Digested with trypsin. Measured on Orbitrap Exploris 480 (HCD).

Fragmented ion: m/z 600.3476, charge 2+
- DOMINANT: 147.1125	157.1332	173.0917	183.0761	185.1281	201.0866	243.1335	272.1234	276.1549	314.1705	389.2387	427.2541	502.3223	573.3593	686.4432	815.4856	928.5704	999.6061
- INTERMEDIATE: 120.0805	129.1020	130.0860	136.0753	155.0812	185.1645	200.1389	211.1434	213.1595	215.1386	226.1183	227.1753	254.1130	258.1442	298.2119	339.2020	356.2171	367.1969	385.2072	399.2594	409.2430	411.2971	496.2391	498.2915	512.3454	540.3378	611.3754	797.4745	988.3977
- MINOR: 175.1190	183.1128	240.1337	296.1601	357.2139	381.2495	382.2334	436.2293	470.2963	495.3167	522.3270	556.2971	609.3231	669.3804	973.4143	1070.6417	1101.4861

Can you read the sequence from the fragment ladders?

Charge 2+ and m/z 600.3476 put the neutral mass of the precursor at 1198.681 Da.

Reading from the C-terminal end, the y series starts at water plus a proton (19.018):
y1 147.1125: +128.0947 = K
y2 276.1549: +129.0424 = E
y3 389.2387: +113.0838 = L/I
y4 502.3223: +113.0836 = L/I
y5 573.3593: +71.0370 = A
y6 686.4432: +113.0839 = L/I
y7 815.4856: +129.0424 = E
y8 928.5704: +113.0848 = L/I
y9 999.6061: +71.0357 = A
y10 1070.6417: +71.0356 = A
Between the last y ion and the whole peptide (MH+): 129.05 = E

Take a proton (1.007) as the start and read the b series from the N-terminus:
b2 201.0866: +200.0793 = a mass that would fit A + E
b3 272.1234: +71.0368 = A
b4 385.2072: +113.0838 = L/I

The matched peptide reads EAALELALLEK and has a calculated mass of 1198.681 Da. The masses do not tell L from I, so that choice is not read from the ladders.

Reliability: confident
Peak identities: 815.4856 -> y7 | 686.4432 -> y6 | 173.0917 -> a2 | 201.0866 -> b2 | 573.3593 -> y5 | 389.2387 -> y3 | 272.1234 -> b3 | 928.5704 -> y8 | 243.1335 -> int. LE | 427.2541 -> int. ALEL | 999.6061 -> y9 | 157.1332 -> int. AL-CO | 502.3223 -> y4 | 276.1549 -> y2 | 314.1705 -> int. ALE | 185.1281 -> int. AL | 183.0761 -> b2-H2O | 147.1125 -> y1 | 298.2119 -> int. LAL | 258.1442 -> y2-H2O | 797.4745 -> y7-H2O | 367.1969 -> b4-H2O | 254.1130 -> b3-H2O | 129.1020 -> y1-H2O | 215.1386 -> int. LE-CO | 356.2171 -> int. LEL | 130.0860 -> y1-NH3 | 496.2391 -> b5-H2O | 385.2072 -> b4 | 227.1753 -> int. LL | 411.2971 -> int. LALL | 1070.6417 -> y10 | 609.3231 -> b6-H2O | 296.1601 -> int. ALE-H2O | 357.2139 -> a4